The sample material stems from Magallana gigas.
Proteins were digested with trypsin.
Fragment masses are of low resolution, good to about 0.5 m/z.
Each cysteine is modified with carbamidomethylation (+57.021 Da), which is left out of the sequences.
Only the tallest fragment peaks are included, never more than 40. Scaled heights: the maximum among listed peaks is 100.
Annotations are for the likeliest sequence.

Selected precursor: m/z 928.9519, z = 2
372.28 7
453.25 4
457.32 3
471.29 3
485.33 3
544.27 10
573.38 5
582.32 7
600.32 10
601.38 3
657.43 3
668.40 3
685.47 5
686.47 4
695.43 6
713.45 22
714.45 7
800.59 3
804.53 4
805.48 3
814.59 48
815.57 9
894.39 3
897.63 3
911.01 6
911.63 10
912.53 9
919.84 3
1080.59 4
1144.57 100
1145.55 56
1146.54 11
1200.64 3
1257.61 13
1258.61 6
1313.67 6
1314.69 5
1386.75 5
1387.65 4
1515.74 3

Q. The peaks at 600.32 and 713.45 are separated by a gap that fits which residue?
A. A residue mass of 113.08, that of leucine or isoleucine (L/I), matches the observed gap of 113.13.

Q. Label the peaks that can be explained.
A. 453.25 b4-18, 457.32 y3, 471.29 b4, 544.27 y4, 582.32 b5-18, 600.32 b5, 601.38 b5 isotope, 657.43 y5, 685.47 a6, 695.43 b6-18, 713.45 b6, 714.45 b6 isotope, 804.53 y6, 805.48 y6 isotope, 814.59 y13^2, 1144.57 y9, 1145.55 y9 isotope, 1200.64 b10, 1257.61 y10, 1258.61 y10 isotope, 1313.67 b11, 1314.69 b11 isotope, 1386.75 y11, 1387.65 y11 isotope, 1515.74 y12

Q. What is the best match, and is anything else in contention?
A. EVLEEIPDQFLSYM(+15.99)K (near certain)

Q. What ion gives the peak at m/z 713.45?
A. You are looking at b6 at m/z 713.45, which corresponds to the first 6 residues (EVLEEI), charge 1+.

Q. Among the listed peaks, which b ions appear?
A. b4, b5, b6, b10 and b11.

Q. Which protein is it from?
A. Copine-8 (CGI_10026413, K1RJI9), residues 517 to 531 (shared; other genes: 2).

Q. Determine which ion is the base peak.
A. m/z 1144.57 is labelled y9, which refers to the last 9 residues (PDQFLSYMK), charge 1+.